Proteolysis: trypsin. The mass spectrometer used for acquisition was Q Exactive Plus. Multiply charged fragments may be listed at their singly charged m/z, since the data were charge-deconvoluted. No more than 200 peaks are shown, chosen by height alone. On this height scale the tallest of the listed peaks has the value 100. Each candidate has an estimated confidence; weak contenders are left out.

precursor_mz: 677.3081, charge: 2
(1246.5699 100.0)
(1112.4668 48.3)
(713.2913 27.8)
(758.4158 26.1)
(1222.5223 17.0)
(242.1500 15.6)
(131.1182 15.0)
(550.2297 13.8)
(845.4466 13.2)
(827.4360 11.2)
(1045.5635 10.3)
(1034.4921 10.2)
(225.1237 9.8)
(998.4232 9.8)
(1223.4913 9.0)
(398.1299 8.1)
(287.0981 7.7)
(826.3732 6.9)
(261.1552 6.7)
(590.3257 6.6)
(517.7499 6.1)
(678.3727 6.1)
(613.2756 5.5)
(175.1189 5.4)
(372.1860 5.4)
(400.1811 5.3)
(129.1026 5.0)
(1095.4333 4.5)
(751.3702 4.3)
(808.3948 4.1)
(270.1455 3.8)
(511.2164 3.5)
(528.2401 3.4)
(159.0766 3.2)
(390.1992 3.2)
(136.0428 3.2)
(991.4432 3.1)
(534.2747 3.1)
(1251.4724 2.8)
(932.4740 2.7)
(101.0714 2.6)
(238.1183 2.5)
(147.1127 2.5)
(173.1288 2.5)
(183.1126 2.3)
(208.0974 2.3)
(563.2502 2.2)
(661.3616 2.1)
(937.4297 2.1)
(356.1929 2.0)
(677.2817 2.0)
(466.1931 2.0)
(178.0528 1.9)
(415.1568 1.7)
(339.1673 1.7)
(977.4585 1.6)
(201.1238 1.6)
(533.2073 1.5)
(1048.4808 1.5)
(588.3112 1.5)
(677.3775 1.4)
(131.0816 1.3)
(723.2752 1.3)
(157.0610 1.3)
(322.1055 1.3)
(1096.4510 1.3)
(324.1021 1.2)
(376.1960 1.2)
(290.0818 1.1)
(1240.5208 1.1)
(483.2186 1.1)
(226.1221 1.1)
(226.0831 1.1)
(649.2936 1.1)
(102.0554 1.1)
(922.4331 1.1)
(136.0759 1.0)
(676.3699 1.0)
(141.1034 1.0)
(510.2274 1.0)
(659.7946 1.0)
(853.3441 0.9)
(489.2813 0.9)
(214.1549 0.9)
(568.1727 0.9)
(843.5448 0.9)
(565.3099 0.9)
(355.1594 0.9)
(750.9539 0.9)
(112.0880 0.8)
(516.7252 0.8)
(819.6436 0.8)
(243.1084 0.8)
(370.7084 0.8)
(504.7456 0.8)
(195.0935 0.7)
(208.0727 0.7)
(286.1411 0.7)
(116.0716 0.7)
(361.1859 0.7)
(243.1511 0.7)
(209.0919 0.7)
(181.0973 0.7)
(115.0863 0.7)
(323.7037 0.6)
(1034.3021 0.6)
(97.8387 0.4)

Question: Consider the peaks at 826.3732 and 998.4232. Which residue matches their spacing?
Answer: With a residue mass of 172.0484, aspartate (D) with carbamidomethylation matches the gap of 172.0500.

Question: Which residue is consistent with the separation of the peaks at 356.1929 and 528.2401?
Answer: The residue mass of aspartate (D) with carbamidomethylation is 172.0484, which matches the gap of 172.0472.

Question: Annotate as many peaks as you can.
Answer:
y(1) +K: 147.11
y(2) +N: 261.16
y(3) +E: 390.20
y(4) +C[Carbamidomethyl]: 550.23
y(5) +Y: 713.29
y(6) +I: 826.37
y(7) +D[Carbamidomethyl]: 998.42
y(8) +N: 1112.47
y(9) +Q: 1240.52
b(2) +IQ: 242.15
b(3) +N: 356.19
b(4) +D[Carbamidomethyl]: 528.24
y(1)-H2O: 129.10
y(3)-H2O: 372.19
y(4)-NH3: 533.21
y(8)-NH3: 1095.43
y(9)-H2O: 1222.52
y(9)-NH3: 1223.49
b(2)-NH3: 225.12
b(3)-NH3: 339.17
b(4)-H2O: 510.23
b(4)-NH3: 511.22
a(2): 214.15
ND[Carbamidomethyl]I internal: 400.18
QND[Carbamidomethyl] internal: 415.16
immonium Q: 101.07
immonium E: 102.06
immonium Y: 136.08
b(2) iso1: 243.15

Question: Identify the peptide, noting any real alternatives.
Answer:
* IQND[Carbamidomethyl]IYC[Carbamidomethyl]ENK [0.90]

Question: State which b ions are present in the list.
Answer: b2, b3 and b4.

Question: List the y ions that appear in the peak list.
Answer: y1, y2, y3, y4, y5, y6, y7, y8 and y9.

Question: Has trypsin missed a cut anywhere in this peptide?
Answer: No site was missed.